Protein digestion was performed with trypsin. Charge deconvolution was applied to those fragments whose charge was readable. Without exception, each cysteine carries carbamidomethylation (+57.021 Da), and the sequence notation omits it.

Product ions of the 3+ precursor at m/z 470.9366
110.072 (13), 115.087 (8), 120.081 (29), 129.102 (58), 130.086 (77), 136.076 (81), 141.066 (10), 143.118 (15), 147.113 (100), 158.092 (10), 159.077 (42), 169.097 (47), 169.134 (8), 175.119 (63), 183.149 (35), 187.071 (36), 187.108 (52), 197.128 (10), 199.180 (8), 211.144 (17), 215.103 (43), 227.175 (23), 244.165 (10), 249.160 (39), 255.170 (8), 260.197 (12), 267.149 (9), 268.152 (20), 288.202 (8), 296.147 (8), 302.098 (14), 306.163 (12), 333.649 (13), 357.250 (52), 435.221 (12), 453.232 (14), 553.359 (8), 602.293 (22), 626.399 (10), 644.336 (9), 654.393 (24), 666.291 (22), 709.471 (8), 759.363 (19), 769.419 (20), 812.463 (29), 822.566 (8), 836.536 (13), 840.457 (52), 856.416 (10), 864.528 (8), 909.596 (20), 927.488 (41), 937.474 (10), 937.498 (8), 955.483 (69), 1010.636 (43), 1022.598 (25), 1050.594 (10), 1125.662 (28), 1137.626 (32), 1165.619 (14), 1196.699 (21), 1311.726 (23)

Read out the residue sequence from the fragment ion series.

Precursor m/z = 470.9366, charge = 3+, neutral mass = 1409.788 Da.

y ions: C-terminus first, starting mass water plus a proton (19.018):
y1 147.113: +128.095 = K
y2 260.197: +113.084 = L/I
y3 357.250: +97.053 = P
y? 709.471: +352.221 = an unassigned stretch
y? 909.596: +200.125 = possibly L/I + S, or T + V (order not shown)
y? 1010.636: +101.040 = T
y? 1125.662: +115.026 = D
y? 1196.699: +71.037 = A
y? 1311.726: +115.027 = D
Going from the last y ion to the whole peptide (MH+): 99.07 = V

b-ion ladder, read starting at the N-terminus, from a single proton (1.007):
b2 215.103: +214.096 = possibly D + V (order not shown)
b? 955.483: +740.380 = an unassigned stretch

b 955.483 plus y 709.471 differs from the neutral mass plus two protons by 253.15 = possibly P + R (order not shown)
b 955.483 plus y 357.250 differs from the neutral mass plus two protons by 99.07 = V

That gives VDADT[200.125 Da][253.15 Da]VPLK; these steps do not settle the rest. Read L as L or I.

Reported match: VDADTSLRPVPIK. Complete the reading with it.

- SL: calculated 200.116, observed 200.125
- RP: calculated 253.154, observed 253.15
The peptide's calculated mass is 1409.788 Da.

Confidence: 0.99
Fragment annotation: 129.102 [y1-H2O] | 130.086 [y1-NH3] | 147.113 [y1] | 187.108 [a2] | 215.103 [b2] | 260.197 [y2] | 302.098 [int(DAD)] | 357.250 [y3] | 709.471 [y6] | 909.596 [y8] | 927.488 [a9] | 937.474 [b9-H2O] | 955.483 [b9] | 1010.636 [y9] | 1125.662 [y10] | 1196.699 [y11] | 1311.726 [y12]